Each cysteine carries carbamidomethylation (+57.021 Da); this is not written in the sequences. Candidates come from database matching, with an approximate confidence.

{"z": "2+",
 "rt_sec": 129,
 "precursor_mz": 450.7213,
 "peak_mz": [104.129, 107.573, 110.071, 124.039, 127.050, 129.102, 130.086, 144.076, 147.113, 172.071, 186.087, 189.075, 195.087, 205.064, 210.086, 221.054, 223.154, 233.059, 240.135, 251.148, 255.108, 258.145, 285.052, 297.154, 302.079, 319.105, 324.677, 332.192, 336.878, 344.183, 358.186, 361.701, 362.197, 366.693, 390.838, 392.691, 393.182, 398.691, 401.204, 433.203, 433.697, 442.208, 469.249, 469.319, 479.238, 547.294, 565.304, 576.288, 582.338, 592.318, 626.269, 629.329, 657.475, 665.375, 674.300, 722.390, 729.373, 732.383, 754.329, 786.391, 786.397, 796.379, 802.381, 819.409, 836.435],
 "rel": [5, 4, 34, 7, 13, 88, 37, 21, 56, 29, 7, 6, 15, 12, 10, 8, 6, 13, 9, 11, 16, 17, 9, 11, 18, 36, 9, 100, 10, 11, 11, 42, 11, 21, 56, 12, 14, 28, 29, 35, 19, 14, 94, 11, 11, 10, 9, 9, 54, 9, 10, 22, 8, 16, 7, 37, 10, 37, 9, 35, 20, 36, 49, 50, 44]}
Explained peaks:
y1 +K	147.113
y3 +GQ	332.192
y4 +H	469.249
y5 +L	582.338
y6 +M[Oxidation]	729.373
y7 +G	786.391
b2 +NG	172.071
b3 +M[Oxidation]	319.105
b6 +LHG	626.269
b7 +Q	754.329
y1-H2O	129.102
y1-NH3	130.086
y2-NH3	258.145
y5-NH3	565.304
y6-CH4SO	665.375
y7-CH4SO	722.390
b3-CH4SO	255.108
b3-NH3	302.079
a2	144.076
precursor-NH3 2+	442.208
immonium H	110.071
Suggested sequence: NGM[Oxidation]LHGQK (firm, 99%)
Elemental formula: C36H61N13O12S | Monoisotopic mass: 899.4283 Da | Mass error: -0.3 ppm | Matched intensity: 49% | Bonds covered: 7 of 7 | Residues whose order the peaks leave open: none

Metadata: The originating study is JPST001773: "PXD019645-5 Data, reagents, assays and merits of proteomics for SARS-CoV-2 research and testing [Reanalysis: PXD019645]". Deep-scale proteomes of cell line models used in SARS-CoV-2 research (Calu-3, Caco-2, ACE2-transfected A549, Vero E6) and proteome changes upon viral infection of Vero E6 cells, reanalysed here. enzyme=trypsin. The instrument in this experiment was Orbitrap Fusion Lumos.